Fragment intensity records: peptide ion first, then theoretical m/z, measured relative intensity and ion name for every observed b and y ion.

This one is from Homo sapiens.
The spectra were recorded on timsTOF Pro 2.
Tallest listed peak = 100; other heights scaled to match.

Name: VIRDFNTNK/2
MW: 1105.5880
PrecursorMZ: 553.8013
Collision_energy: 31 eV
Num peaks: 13
213.160 30 b2+
261.156 12 y2+
362.203 27 y3+
369.261 14 b3+
476.246 24 y4+
484.288 100 b4+
623.315 13 y5+
631.356 55 b5+
745.399 63 b6+
846.447 30 b7+
894.443 38 y7+
960.490 25 b8+
1007.527 14 y8+

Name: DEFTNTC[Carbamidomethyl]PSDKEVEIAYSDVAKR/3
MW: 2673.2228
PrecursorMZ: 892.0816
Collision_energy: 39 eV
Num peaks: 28
245.077 38 b2+
374.251 17 y3+
392.145 75 b3+
419.725 100 y7++
455.243 38 y8++
473.319 54 y4+
493.193 85 b4+
511.785 69 y9++
576.306 63 y10++
607.236 51 b5+
675.378 46 y6+
708.284 55 b6+
712.785 82 b12++
826.841 54 b14++
838.442 68 y7+
883.383 28 b15++
903.965 44 y16++
909.479 52 y8+
918.901 32 b16++
983.981 37 y17++
1000.433 15 b17++
1034.504 14 y18++
1091.526 66 y19++
1142.050 38 y20++
1151.605 17 y10+
1379.717 45 y12+
1424.563 35 b12+
1652.674 80 b14+

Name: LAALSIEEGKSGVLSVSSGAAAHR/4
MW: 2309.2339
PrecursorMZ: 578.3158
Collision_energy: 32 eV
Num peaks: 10
256.166 37 b3+
525.289 40 y5+
582.311 69 y6+
669.343 72 y7+
756.375 100 y8+
855.443 63 y9+
942.475 60 y10+
971.503 57 y20++
1055.559 72 y11+
1255.689 16 b13+

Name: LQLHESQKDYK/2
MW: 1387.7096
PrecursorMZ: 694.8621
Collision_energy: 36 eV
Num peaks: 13
242.150 45 b2+
310.176 100 y2+
425.203 78 y3+
492.293 74 b4+
553.298 96 y4+
681.357 71 y5+
768.389 16 y6+
836.426 87 b7+
897.431 35 y7+
964.521 81 b8+
1034.490 81 y8+
1079.548 38 b9+
1147.574 39 y9+